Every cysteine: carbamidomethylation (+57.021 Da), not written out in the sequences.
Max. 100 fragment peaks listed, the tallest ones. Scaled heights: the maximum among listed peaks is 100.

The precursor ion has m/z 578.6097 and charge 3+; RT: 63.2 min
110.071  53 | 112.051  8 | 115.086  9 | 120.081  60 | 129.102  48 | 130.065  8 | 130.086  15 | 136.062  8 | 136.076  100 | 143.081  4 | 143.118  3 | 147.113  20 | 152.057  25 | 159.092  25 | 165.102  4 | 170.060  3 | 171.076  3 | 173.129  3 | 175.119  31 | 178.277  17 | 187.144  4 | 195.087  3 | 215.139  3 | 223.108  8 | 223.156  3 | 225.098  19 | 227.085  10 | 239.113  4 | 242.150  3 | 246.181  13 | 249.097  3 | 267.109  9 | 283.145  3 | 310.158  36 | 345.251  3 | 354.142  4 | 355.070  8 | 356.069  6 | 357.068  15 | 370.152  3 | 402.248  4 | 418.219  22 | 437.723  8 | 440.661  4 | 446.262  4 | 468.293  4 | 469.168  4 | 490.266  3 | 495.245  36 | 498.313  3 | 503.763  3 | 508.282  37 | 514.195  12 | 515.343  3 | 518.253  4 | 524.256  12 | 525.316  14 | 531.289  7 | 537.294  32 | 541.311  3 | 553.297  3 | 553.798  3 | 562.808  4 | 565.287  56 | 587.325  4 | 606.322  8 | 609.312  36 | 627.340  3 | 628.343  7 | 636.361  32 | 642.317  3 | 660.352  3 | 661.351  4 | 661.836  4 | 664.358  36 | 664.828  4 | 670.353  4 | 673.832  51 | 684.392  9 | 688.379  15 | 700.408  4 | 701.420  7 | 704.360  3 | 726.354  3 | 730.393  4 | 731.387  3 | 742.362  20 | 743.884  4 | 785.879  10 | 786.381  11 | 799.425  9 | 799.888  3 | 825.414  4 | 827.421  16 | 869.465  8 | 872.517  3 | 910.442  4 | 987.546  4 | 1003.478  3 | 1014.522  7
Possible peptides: {"YSHESDWQWALRR": "near certain, 99%"}
Mods: none
Chemical formula: C78H108N24O22
Calculated mass: 1732.8070 Da
Explained intensity: 38%
Cleavages seen: 8 of 12
Organism: Mus musculus
Precursor neutral mass: 1732.807 Da
Residues the ladder does not order: S5-D6, W7-Q8, A10-R12
Matched peaks:
m/z 110.07: imm H
m/z 136.08: imm Y
m/z 159.09: imm W
m/z 175.12: y1
m/z 223.11: a2
m/z 354.14: int(SHE)
m/z 370.15: b3-H2O
m/z 469.17: int(HESD)
m/z 495.25: y11+++
m/z 498.31: y4-NH3
m/z 508.28: y7++
m/z 515.34: y4
m/z 524.26: y12+++
m/z 609.31: y9++
m/z 664.83: y10-H2O++
m/z 673.83: y10++
m/z 684.39: y5-NH3
m/z 701.42: y5
m/z 742.36: y11++
m/z 785.88: y12++
m/z 786.38: y12++ isotope
Likely also present: RGFGFVYFQSHDAADKAAVVK (4+), giving y1 147.11, y2 246.18, y3 345.25, b4 418.22, b5 565.29, b6 664.36, b7 827.42, y9 872.52, y10 987.55

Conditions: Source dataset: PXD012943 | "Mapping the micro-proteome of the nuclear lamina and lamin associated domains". The sample derives from Mus musculus. The proteins were cleaved with trypsin. MS2 spectra: HCD, acquired on LTQ Orbitrap.